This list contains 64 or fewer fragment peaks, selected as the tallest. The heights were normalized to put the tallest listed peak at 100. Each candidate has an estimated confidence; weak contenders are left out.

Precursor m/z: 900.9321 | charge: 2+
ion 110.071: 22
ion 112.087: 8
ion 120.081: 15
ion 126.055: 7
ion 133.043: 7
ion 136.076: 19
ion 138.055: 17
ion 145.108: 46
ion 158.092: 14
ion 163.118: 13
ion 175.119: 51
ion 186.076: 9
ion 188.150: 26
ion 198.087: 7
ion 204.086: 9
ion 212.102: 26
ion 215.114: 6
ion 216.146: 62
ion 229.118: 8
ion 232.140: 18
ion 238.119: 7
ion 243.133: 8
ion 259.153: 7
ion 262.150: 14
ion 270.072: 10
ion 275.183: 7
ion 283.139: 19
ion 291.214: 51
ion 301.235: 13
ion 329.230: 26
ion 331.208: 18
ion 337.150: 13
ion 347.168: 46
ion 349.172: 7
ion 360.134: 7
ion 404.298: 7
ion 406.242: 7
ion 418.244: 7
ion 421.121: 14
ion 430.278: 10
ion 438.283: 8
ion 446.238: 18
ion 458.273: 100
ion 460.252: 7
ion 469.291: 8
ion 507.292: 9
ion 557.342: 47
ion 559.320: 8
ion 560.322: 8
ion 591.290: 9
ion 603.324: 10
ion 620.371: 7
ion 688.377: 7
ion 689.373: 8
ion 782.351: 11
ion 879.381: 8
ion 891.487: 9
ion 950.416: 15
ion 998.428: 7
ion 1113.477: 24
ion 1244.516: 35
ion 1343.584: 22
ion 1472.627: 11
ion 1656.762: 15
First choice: [iTRAQ4plex]-AIEVMYAQC[Carbamidomethyl]MEVGR - very high
Formula: C73[13C]3H125N20[15N]O23S3
Calculated monoisotopic mass: 1799.8490 Da
Precursor mass error: +0.3 ppm
Backbone bonds with an ion: 12 of 13
Source protein: Protein-tyrosine sulfotransferase 2 (Tpst2, O88856)
Position in protein: 216-229
Species: Mus musculus
Measured neutral mass: 1799.850 Da
Explained peaks:
ion 110.071: 22 ?
ion 112.087: 8 immonium R-NH3
ion 120.081: 15 ?
ion 126.055: 7 ?
ion 133.043: 7 immonium C(cam)
ion 136.076: 19 immonium Y
ion 138.055: 17 ?
ion 145.108: 46 tag ion
ion 158.092: 14 y1-NH3
ion 163.118: 13 ?
ion 175.119: 51 y1
ion 186.076: 9 ?
ion 188.150: 26 a1
ion 198.087: 7 ?
ion 204.086: 9 ?
ion 212.102: 26 ?
ion 215.114: 6 y2-NH3
ion 216.146: 62 b1
ion 229.118: 8 int. EV
ion 232.140: 18 y2
ion 238.119: 7 ?
ion 243.133: 8 int. IE
ion 259.153: 7 ?
ion 262.150: 14 ?
ion 270.072: 10 ?
ion 275.183: 7 ?
ion 283.139: 19 ?
ion 291.214: 51 ?
ion 301.235: 13 a2
ion 329.230: 26 b2
ion 331.208: 18 y3
ion 337.150: 13 ?
ion 347.168: 46 ?
ion 349.172: 7 ?
ion 360.134: 7 int. AQC[Carbamidomethyl]
ion 404.298: 7 ?
ion 406.242: 7 ?
ion 418.244: 7 ?
ion 421.121: 14 int. C[Carbamidomethyl]ME
ion 430.278: 10 a3
ion 438.283: 8 ?
ion 446.238: 18 ?
ion 458.273: 100 b3
ion 460.252: 7 y4
ion 469.291: 8 ?
ion 507.292: 9 ?
ion 557.342: 47 b4
ion 559.320: 8 ?
ion 560.322: 8 ?
ion 591.290: 9 y5
ion 603.324: 10 ?
ion 620.371: 7 ?
ion 688.377: 7 b5
ion 689.373: 8 ?
ion 782.351: 11 ?
ion 879.381: 8 y7
ion 891.487: 9 ?
ion 950.416: 15 y8
ion 998.428: 7 ?
ion 1113.477: 24 y9
ion 1244.516: 35 y10
ion 1343.584: 22 y11
ion 1472.627: 11 y12
ion 1656.762: 15 ?

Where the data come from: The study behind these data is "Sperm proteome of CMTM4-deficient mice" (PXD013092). The material is from Mus musculus. Sample details: material: sperm; itraq mix: Cmtm4 knockout and wild type. The digest was prepared with trypsin. Run on Q Exactive.